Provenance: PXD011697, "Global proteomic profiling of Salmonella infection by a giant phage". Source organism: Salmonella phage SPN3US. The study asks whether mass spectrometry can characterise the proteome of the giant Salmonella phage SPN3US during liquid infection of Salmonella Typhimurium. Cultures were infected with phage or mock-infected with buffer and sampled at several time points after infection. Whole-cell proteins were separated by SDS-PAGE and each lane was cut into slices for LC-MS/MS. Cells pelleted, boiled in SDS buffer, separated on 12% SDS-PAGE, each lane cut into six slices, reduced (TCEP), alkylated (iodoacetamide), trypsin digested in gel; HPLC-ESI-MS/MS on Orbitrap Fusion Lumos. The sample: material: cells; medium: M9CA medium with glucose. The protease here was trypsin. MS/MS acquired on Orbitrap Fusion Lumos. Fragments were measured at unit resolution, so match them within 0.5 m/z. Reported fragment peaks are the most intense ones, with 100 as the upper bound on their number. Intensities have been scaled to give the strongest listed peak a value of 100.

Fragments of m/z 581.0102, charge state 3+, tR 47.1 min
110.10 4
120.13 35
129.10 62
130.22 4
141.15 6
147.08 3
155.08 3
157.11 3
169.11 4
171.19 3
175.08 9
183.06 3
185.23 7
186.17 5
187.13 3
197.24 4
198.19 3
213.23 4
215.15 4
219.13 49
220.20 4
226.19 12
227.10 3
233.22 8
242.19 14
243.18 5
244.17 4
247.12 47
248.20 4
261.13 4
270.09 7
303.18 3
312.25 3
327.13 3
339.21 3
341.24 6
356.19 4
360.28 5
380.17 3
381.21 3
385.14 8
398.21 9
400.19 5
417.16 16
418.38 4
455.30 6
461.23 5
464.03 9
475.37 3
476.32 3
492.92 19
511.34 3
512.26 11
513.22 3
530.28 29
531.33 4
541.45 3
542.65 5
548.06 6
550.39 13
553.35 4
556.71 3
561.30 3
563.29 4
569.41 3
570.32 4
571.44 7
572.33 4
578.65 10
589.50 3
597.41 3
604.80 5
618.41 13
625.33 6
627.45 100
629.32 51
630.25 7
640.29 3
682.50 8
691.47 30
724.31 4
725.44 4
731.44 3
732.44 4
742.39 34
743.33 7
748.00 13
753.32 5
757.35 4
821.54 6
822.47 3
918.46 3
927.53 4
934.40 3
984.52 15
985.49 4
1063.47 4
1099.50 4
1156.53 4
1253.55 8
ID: VFIKPGNGK(+58.01)IVINQR (70%)
Observed mass: 1740.009 Da
Fragment assignments:
mz,ion
627.45,y11++
629.32,y5
219.13,a2
247.12,b2
120.13,immonium F
742.39,y6
691.47,y12++
530.28,y4
417.16,y3
748.00,y13++
618.41,y11-H2O++
550.39,y9++
512.26,y4-H2O
578.65,y10++
398.21,b8-H2O++
175.08,y1
1253.55,y11
630.25,y5 isotope
743.33,y6 isotope
821.54,y14++
625.33,b6-NH3
360.28,b3
400.19,y3-NH3
1156.53,y10
1099.50,y9
531.33,y4 isotope
157.11,y1-H2O
303.18,y2